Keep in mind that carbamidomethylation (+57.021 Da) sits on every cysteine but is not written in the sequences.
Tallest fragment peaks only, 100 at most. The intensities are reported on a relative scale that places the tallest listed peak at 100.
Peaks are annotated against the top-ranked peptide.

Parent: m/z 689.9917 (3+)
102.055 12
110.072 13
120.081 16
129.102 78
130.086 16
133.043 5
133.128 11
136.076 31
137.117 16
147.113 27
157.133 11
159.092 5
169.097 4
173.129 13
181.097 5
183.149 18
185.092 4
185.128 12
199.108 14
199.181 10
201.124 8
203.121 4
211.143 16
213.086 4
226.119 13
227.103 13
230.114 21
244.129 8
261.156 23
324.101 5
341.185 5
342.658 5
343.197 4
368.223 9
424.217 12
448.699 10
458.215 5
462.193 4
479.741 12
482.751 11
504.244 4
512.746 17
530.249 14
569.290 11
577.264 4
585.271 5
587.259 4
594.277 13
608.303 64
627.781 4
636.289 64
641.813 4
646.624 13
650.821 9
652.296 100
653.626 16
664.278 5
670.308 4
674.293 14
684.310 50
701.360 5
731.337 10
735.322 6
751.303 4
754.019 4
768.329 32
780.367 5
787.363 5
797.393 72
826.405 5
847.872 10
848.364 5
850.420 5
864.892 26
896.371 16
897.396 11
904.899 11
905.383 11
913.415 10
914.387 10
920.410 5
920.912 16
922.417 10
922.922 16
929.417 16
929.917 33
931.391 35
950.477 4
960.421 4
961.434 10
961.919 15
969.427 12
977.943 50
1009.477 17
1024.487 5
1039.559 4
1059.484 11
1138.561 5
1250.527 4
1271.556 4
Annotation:
- y1, 147.11
- y2, 261.16
- y3, 424.22
- y5, 608.30
- y6, 768.33
- y7, 931.39
- y8, 1059.48
- y8++, 530.25
- y10, 1271.56
- y10++, 636.29
- y13++, 864.89
- y14++, 929.42
- y15++, 977.94
- y15+++, 652.30
- b2, 211.14
- b6, 797.39
- b8, 1009.48
- b9++, 569.29
- b10++, 650.82
- b15++, 961.43
- y1-H2O, 129.10
- y1-NH3, 130.09
- y2-NH3, 244.13
- y6-NH3, 751.30
- y7-NH3, 914.39
- y10-NH3++, 627.78
- y14-H2O++, 920.41
- y14-NH3++, 920.91
- y15-NH3++, 969.43
- b6-NH3, 780.37
- b10-H2O++, 641.81
- a2, 183.15
- parent-NH3+++, 684.31
- int(PS), 185.09
- int(PE-CO), 199.11
- int(DP), 213.09
- int(PE), 227.10
- int(YC), 324.10
- int(WRD), 458.22
- int(PDKY), 504.24
- int(EWRD), 587.26
- int(PDKYC), 664.28
- immonium E, 102.06
- immonium C(cam), 133.04
- immonium Y, 136.08
- immonium W, 159.09
- y14++ isotope, 929.92
Match: LPEWRDPDKYCPSYNK
Match confidence: 0.99
Close rivals: none close
Theoretical neutral mass: 2066.9520 Da; Precursor error: +0.6 ppm; Explained intensity: 67%; Bonds covered: 11 of 15; Protein: Abasic site processing protein HMCES (HMCES, Q96FZ2); Residues the ladder does not order: W4-D6, P7-D8, P12-S13

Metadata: The sample under study is from Homo sapiens. Experimental condition: extract: whole proteome; method: triplex SILAC (light/medium/heavy), basic reversed-phase fractionation, Q Exactive; silac mix: light lenalidomide 1 uM, medium lenalidomide 10 uM, heavy DMSO; fraction: 04. The proteins were cleaved with trypsin. Fragmentation by HCD.